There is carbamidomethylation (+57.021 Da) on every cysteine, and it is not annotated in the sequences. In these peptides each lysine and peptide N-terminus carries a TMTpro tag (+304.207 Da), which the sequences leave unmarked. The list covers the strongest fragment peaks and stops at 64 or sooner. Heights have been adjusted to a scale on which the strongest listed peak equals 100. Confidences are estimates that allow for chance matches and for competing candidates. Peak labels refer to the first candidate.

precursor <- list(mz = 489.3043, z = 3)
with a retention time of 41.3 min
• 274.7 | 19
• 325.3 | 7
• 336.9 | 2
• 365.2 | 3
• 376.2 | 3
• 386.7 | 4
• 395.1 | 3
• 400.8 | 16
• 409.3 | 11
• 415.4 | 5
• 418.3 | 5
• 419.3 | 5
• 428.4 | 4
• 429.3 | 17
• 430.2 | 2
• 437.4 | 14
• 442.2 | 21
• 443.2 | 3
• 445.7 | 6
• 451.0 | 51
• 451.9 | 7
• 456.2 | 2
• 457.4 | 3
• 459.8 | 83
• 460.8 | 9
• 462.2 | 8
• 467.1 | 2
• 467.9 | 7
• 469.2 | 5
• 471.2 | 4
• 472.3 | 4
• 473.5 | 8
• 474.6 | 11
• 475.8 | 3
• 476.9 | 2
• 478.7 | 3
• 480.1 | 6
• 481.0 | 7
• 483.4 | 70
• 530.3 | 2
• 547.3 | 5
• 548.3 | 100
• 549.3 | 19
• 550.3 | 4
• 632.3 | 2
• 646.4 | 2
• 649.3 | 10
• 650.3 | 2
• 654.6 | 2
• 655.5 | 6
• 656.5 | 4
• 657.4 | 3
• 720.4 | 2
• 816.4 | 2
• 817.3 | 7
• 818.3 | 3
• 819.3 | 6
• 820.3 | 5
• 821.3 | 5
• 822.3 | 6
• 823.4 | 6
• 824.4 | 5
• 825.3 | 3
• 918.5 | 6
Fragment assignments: {"548.3": "y(2) +PK", "274.7": "y(2) 2+", "649.3": "y(3) +T", "474.6": "y(6) 2+ +TPT", "817.3": "b(5)", "409.3": "b(5) 2+", "918.5": "b(6) +T", "459.8": "b(6) 2+", "530.3": "y(2)-H2O", "632.3": "y(3)-NH3", "483.4": "p-H2O 3+", "549.3": "y(2) isotope", "650.3": "y(3) isotope", "818.3": "b(5) isotope"}
Potential peptides: {"RGTPTTPK": "firm, 98%"}
Mods: only the fixed ones
Elemental formula: C52[13C]14H114N14[15N]4O18
Calculated mass: 1464.8910 Da
Precursor mass error: +0.1 ppm
Share of listed intensity explained: 52%
Bonds covered: 3 of 7
Source protein: Transcription factor SPT20 homolog (SUPT20H, Q8NEM7)
Measured neutral mass: 1464.891 Da

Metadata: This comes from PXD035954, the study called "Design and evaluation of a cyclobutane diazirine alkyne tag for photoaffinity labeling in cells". The sample was taken from Homo sapiens. Digestion of the proteins employed trypsin. Setup: Orbitrap Fusion Lumos, CID. Fragments were measured at unit resolution, so match them within 0.5 m/z.